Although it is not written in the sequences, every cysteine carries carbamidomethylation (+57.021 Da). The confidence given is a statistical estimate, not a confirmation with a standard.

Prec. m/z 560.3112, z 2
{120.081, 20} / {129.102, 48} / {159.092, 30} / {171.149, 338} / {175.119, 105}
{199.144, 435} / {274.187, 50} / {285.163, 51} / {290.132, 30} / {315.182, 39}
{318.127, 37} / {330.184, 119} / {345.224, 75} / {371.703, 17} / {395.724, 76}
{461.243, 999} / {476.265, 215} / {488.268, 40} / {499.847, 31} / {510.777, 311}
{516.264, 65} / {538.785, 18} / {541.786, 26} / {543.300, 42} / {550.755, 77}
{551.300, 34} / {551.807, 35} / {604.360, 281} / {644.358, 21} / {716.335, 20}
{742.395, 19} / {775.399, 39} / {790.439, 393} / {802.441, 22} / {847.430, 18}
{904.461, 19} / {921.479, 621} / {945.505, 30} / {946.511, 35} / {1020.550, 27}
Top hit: VVMWKMGIR, secure, 99%
Chemical formula: C51H86N14O10S2
Calculated monoisotopic mass: 1118.6093 Da
Order taken from the database: G7-I8
Fragment annotation: 175.119 (y1 +R); 345.224 (y3 +GI); 476.265 (y4 +M); 604.360 (y5 +K); 790.439 (y6 +W); 395.724 (y6^2); 921.479 (y7 +M); 461.243 (y7^2); 1020.550 (y8 +V); 510.777 (y8^2); 199.144 (b2 +VV); 330.184 (b3 +M); 516.264 (b4 +W); 644.358 (b5 +K); 775.399 (b6 +M); 945.505 (b8 +GI); 904.461 (y7-NH3); 171.149 (a2); 488.268 (a4); 551.300 (precursor-H2O^2); 290.132 (internal-MW-CO); 315.182 (internal-WK); 318.127 (internal-MW); 159.092 (imm W); 551.807 (precursor-H2O^2+i); 946.511 (b8+i)

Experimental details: Experimental condition: run type: standard. MS/MS fragmentation: HCD. No biological sample was used; the peptides were synthesised.